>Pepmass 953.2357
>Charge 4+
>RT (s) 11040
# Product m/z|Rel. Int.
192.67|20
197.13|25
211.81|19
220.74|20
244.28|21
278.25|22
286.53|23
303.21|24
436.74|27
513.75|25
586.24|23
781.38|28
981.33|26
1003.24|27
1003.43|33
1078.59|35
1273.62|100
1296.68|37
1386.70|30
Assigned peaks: y_2 +RK 303.21, y_6 781.38, y_9 +ALI 1078.59, y_11 +FA 1296.68, b_12 1273.62, b_13 +I 1386.70, int(PV) 197.13, int(PTEEE) 586.24
Assignment: GNAEYLRPVTGDIVATGTLPTEEEFAALIESFDRK - 60%
Neutral mass: 3808.914 Da

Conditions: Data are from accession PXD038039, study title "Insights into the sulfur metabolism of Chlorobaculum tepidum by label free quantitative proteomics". The sample material stems from Chlorobaculum tepidum TLS. Conditions of this sample: material: whole cell lysate; time: 40 hours post incubation. The protein sample was treated with trypsin for digestion. These are HCD spectra.